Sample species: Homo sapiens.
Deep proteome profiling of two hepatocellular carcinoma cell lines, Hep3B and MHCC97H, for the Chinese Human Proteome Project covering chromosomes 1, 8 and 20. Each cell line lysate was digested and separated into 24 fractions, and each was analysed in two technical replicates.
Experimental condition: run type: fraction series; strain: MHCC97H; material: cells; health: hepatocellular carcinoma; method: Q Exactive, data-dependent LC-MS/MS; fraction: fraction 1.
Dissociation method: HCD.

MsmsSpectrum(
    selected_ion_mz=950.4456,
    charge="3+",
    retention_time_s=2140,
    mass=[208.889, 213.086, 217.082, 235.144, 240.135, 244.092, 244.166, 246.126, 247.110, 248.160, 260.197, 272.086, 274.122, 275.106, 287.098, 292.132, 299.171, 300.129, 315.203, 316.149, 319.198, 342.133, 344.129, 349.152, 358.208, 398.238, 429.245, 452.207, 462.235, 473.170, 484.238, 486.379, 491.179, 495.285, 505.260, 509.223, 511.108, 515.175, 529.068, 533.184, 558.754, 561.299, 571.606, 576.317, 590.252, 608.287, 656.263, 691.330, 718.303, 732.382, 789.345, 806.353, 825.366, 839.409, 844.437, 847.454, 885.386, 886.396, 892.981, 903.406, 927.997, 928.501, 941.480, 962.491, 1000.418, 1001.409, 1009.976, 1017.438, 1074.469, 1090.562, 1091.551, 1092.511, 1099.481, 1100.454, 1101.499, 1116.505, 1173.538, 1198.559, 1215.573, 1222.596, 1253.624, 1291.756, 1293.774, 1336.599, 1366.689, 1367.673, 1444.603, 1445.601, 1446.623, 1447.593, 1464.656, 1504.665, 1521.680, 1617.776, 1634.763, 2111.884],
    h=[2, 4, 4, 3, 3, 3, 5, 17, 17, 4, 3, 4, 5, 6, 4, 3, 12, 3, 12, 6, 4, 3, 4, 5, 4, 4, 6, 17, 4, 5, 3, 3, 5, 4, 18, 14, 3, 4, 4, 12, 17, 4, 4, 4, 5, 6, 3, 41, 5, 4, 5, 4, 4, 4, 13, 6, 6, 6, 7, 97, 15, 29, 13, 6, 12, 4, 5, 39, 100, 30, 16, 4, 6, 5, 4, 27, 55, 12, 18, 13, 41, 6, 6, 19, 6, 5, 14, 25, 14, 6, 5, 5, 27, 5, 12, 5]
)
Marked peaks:
213.086 → int(PD)
217.082 → int(SE)
244.092 → int(GEG)
246.126 → a2
248.160 → y2
274.122 → b2
299.171 → int(LGQ)
300.129 → int(ANN)
316.149 → int(SEV)
319.198 → y3
349.152 → int(GQY)
398.238 → int(VLGQ)
452.207 → y9^2+
462.235 → int(LGQY)
505.260 → y5
509.223 → y10^2+
691.330 → y7
718.303 → b6
789.345 → b7
806.353 → y8
885.386 → b8-H2O
886.396 → b8-H2O isotope
903.406 → y9
1017.438 → b9
1074.469 → y11
1099.481 → b10-NH3
1116.505 → b10
1173.538 → y12
1215.573 → b11
1336.599 → y13
1367.673 → b13-H2O
1464.656 → y14
1504.665 → y15-NH3
1521.680 → y15
1634.763 → y16
Call: C(+57.02)ISEVQ(+0.98)ANNVVLGQYVGNPDGEGEATK 98%
Mods: carbamidomethylation on C1 and deamidation on Q6
Theoretical neutral mass: 2848.3185 Da
Bonds covered: 18 of 26
Protein's organism: Homo sapiens
Observed mass: 2848.315 Da